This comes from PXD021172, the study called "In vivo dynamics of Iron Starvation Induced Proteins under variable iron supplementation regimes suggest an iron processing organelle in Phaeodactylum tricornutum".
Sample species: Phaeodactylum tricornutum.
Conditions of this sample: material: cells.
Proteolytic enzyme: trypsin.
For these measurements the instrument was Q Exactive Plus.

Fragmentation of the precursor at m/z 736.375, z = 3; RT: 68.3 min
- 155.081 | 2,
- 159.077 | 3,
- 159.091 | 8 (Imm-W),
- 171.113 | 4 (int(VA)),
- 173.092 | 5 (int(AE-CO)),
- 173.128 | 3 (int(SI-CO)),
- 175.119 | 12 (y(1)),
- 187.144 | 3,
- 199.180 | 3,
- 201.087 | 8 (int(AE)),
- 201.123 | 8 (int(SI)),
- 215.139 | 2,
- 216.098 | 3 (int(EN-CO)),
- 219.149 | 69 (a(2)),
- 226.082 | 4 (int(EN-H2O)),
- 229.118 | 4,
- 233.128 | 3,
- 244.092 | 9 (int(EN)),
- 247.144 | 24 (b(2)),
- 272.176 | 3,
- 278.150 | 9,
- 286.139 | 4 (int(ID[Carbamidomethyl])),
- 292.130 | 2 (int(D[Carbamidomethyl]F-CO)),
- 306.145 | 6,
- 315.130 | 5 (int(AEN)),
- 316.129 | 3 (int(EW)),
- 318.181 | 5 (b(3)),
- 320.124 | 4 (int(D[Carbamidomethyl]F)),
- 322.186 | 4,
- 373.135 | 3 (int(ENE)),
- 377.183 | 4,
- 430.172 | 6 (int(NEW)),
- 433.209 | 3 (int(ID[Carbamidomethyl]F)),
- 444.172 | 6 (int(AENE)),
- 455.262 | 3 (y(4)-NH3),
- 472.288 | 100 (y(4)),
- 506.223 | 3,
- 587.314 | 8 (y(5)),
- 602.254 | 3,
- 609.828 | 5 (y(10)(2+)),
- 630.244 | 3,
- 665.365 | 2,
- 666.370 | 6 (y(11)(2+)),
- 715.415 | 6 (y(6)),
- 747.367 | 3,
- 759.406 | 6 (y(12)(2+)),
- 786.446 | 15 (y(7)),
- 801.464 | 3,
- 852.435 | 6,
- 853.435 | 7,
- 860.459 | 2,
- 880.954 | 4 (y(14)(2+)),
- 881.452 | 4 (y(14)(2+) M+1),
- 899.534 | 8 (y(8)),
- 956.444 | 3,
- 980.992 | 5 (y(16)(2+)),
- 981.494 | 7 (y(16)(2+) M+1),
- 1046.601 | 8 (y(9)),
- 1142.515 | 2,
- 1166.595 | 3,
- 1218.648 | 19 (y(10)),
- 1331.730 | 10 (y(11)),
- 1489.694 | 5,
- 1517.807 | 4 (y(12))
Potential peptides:
* FVAENEWID[Carbamidomethyl]FLAKDPSIR [strong, 90%]
Modified residues: carbamidomethylation on D9 | Chemical formula: C102H151N25O30 | Intensity explained: 82% | Bonds covered: 13 of 17 | From protein: phosphoserine transaminase (PTTT1_LOCUS269, A0A8J9WZU8) | Protein positions: 283-300 | Protein's organism: Phaeodactylum tricornutum | Observed mass: 2206.103 Da